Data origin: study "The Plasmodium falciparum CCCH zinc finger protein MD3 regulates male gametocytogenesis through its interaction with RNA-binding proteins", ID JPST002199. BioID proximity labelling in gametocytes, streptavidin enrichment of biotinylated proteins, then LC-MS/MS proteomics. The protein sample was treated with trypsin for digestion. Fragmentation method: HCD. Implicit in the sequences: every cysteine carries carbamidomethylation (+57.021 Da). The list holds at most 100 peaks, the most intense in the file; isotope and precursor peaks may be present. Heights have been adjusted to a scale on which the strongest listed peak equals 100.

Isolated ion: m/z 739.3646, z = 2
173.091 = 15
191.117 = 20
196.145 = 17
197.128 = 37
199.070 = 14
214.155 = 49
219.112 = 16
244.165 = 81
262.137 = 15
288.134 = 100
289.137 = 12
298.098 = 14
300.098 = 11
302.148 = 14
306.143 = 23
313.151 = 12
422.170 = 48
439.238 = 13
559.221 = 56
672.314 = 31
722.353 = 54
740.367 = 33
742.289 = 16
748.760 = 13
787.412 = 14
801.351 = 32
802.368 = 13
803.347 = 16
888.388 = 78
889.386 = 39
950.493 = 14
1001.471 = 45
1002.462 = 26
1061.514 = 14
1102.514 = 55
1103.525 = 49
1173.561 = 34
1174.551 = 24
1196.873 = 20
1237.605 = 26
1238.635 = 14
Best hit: GAFAKLSELHCDK isolated at M+2 [0.90]
Elemental formula: C64H102N18O20S
Backbone bonds with an ion: 6 of 12
Peaks accounted for: y2 at 262.137, y3 at 422.170, y5 at 672.314, y6 at 801.351, y7 at 888.388, y8 at 1001.471, y6 13C at 802.368, y7 13C at 889.386, y8 13C at 1002.462